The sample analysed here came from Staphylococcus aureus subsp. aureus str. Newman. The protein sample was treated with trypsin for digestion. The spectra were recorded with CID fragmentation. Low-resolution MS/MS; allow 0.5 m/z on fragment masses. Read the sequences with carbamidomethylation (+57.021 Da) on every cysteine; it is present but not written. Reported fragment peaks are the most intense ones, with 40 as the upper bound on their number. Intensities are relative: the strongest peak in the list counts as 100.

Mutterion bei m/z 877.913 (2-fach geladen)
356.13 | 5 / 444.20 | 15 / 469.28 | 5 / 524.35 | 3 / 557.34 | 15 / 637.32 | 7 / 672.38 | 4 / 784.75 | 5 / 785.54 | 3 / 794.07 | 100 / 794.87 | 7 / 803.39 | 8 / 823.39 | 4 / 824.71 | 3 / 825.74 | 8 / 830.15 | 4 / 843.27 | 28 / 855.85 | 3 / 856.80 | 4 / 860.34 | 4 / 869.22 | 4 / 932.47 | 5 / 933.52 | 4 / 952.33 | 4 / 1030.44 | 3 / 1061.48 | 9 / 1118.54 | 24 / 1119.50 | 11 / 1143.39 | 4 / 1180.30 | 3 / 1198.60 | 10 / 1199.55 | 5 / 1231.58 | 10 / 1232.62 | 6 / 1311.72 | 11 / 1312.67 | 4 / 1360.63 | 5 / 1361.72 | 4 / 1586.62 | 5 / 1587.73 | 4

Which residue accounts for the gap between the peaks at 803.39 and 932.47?
Gap: 129.08 | Match: glutamate (E) | Residue mass: 129.04

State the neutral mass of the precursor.
1753.811 Da, the result of (m/z minus 1.00728) times 2.

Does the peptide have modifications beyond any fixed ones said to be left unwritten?
Negative.

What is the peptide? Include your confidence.
PAPEEIGEEMDLPAEK, 99%

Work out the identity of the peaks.
* 444.20 = y4
* 524.35 = b5
* 557.34 = y5
* 637.32 = b6
* 672.38 = y6
* 794.07 = y14^2
* 803.39 = y7
* 823.39 = b8
* 932.47 = y8
* 952.33 = b9
* 1061.48 = y9
* 1118.54 = y10
* 1119.50 = y10 M+1
* 1198.60 = b11
* 1199.55 = b11 M+1
* 1231.58 = y11
* 1232.62 = y11 M+1
* 1311.72 = b12
* 1312.67 = b12 M+1
* 1360.63 = y12
* 1361.72 = y12 M+1
* 1586.62 = y14
* 1587.73 = y14 M+1

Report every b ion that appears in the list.
b5, b6, b8, b9, b11 and b12.

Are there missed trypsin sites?
Zero.